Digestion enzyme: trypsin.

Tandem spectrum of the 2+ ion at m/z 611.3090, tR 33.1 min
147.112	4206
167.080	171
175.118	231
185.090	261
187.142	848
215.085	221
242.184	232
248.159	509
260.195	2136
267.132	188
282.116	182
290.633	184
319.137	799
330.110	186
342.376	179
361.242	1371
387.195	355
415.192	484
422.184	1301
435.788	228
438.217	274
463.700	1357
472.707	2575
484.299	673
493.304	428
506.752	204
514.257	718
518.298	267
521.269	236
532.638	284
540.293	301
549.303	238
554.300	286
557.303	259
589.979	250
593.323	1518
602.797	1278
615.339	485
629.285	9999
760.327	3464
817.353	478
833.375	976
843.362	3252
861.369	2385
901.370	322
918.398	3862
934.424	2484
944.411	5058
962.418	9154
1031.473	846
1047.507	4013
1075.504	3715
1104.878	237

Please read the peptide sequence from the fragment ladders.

At charge 2+, a precursor m/z of 611.3090 gives a neutral mass of 1220.603 Da.

Reading from the C-terminal end, the y series starts at water plus a proton (19.018):
y1 147.112: +128.094 = K
y2 260.195: +113.083 = L/I
y3 361.242: +101.047 = T
y5 593.323: +232.081 = possibly M + T
Gap from the last y ion to MH+: 628.29 = a gap (residues unknown)

The b series is read from the N-terminus and starts from a proton (1.007):
b(n) 415.192: +414.185 = a gap (residues unknown)
b(n) 514.257: +99.065 = V
b(n) 629.285: +115.028 = D
b(n) 760.327: +131.042 = M
b(n) 861.369: +101.042 = T
b(n) 962.418: +101.049 = T
b(n) 1075.504: +113.086 = L/I
Gap between the last b ion and the whole peptide (MH+, less water): 128.10 = K

Reading, N- to C-terminus: [414.185 Da]VDMTTLK (unresolved stretches are given as masses). I and L are not distinguished.

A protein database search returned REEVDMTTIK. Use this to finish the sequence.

REE weighs 414.186, for the gap of 414.185.
The whole peptide comes to 1220.607 Da, against 1220.603 measured.

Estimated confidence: confident, 99%
Fragment ions: 147.112 (y1), 242.184 (y2-18), 260.195 (y2), 361.242 (y3), 387.195 (a3), 415.192 (b3), 422.184 (b7-18(2+)), 472.707 (b8-18(2+)), 514.257 (b4), 593.323 (y5), 602.797 (precursor-17(2+)), 629.285 (b5), 760.327 (b6), 833.375 (a7), 843.362 (b7-18), 861.369 (b7), 934.424 (a8), 944.411 (b8-18), 962.418 (b8), 1047.507 (y9-18), 1075.504 (b9)